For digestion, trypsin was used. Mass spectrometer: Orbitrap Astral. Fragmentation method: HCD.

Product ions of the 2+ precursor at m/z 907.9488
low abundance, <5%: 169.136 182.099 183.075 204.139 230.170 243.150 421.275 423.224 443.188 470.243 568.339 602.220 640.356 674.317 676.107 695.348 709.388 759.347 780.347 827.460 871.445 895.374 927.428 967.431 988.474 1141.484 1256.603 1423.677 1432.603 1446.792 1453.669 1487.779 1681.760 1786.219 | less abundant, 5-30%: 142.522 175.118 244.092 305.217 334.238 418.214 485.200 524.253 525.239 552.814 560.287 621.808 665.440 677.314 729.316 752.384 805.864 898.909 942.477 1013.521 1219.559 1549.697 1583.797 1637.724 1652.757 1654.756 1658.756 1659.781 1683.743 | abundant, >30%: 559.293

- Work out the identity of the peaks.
  175.118 -> y1, 559.293 -> y5, 674.317 -> y6, 1219.559 -> y12, 1453.669 -> y14, 871.445 -> b6, 942.477 -> b7, 1013.521 -> b8, 1256.603 -> b10, 470.243 -> y4-H2O, 927.428 -> y9-NH3, 752.384 -> b5-H2O, 334.238 -> a1, 421.275 -> a2, 568.339 -> a3, 443.188 -> internal QDAQ

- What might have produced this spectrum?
  (tmtpro)-GSFSSTAAQDAQGQR
Conf.: very strong, 99%

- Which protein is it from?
  Integral membrane protein GPR180 (GPR180, Q86V85), residues 27 to 41.

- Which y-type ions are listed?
  y1, y5, y6, y12 and y14.

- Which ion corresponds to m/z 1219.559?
  m/z 1219.559 = y12; the last 12 residues (SSTAAQDAQGQR), charge 1+.

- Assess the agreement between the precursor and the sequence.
  Calc. m/z 907.9512, error -2.7 ppm.